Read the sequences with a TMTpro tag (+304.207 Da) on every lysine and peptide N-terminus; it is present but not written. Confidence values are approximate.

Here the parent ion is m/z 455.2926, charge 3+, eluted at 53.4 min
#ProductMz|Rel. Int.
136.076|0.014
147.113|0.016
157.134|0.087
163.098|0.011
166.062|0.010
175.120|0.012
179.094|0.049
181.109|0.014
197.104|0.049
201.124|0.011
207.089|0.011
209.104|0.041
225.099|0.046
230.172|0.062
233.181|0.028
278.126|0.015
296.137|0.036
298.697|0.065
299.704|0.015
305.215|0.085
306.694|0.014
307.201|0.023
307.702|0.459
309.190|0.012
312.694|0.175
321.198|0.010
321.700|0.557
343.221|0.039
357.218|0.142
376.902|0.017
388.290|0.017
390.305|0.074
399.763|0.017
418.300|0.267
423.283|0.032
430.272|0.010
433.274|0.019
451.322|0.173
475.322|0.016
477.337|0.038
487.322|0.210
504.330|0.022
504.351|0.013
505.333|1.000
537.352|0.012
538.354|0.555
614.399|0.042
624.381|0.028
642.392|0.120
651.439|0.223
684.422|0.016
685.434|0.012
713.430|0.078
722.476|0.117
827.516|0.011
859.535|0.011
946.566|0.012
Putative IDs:
1. LSHAISK (99%)
Monoisotopic mass: 1362.8480 Da
Precursor error: +5.8 ppm
Matched intensity: 79%
Cleavages seen: 6 of 6
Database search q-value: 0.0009
Protein's organism: Mus musculus
Precursor neutral mass: 1362.856 Da
Order not fixed by the main ion series: none
Annotated peaks: 181.109 internal-HA-CO; 197.104 internal-SH-CO; 201.124 internal-IS; 207.089 internal-SH-H2O; 209.104 internal-HA; 225.099 internal-SH; 278.126 internal-SHA-H2O; 296.137 internal-SHA; 305.215 cleaved tag; 312.694 b3-H2O^2; 321.700 b3^2; 357.218 b4^2; 390.305 a1; 418.300 b1; 430.272 y5^2; 451.322 y1; 477.337 a2; 487.322 b2-H2O; 505.333 b2; 538.354 y2; 614.399 a3; 624.381 b3-H2O; 642.392 b3; 651.439 y3; 685.434 a4; 713.430 b4; 722.476 y4; 859.535 y5; 946.566 y6

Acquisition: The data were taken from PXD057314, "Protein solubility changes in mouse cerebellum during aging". Sample species: Mus musculus. Recorded for this sample: run type: fraction series; material: cerebellum; fraction: 20. The enzyme used for digestion was trypsin. Fragment spectra were generated by HCD and measured on Orbitrap Exploris 480.